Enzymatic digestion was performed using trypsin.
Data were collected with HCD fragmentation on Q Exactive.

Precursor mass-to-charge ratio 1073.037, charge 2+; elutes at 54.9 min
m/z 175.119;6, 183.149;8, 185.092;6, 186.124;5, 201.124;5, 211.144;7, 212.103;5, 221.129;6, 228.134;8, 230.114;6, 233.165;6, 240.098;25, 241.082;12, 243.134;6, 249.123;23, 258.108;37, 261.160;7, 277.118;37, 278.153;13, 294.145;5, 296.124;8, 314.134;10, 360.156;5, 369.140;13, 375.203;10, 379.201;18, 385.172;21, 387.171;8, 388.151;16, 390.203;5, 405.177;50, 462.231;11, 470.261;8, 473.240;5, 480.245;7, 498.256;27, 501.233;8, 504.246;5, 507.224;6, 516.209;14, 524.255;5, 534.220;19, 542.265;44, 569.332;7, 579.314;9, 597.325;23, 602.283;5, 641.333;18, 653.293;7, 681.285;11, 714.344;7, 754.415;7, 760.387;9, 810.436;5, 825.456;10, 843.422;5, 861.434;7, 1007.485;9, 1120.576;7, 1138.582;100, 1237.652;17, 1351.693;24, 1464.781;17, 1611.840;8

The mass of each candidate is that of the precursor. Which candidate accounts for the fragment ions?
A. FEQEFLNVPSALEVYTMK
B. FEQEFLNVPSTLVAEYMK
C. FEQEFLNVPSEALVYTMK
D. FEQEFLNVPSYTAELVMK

C, which is FEQEFLNVPSEALVYTMK.

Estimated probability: 0.99
Annotated peaks: y(10) 1138.582, b(3) 405.177, y(4) 542.265, EQ internal 258.108, b(2) 277.118, PSEAL internal 498.256, EQ-H2O internal 240.098, y(12) 1351.693, a(2) 249.123, PSEALV internal 597.325, PSEA internal 385.172, b(4) 534.220, y(5) 641.333, y(3) 379.201, y(13) 1464.781, y(11) 1237.652, b(3)-NH3 388.151, b(4)-H2O 516.209, y(2) 278.153, b(5) 681.285, FLN internal 375.203, PSE internal 314.134, y(7) 825.456, b(8) 1007.485, b(3)-H2O 387.171, LN internal 228.134, PSE-H2O internal 296.124, y(14) 1611.840, y(6) 754.415, FL internal 261.160, y(10)-H2O 1120.576, a(5) 653.293, PS internal 185.092, FL-CO internal 233.165, EQ-CO internal 230.114, y(4)-H2O 524.255, EFL internal 390.203, EFLN internal 504.246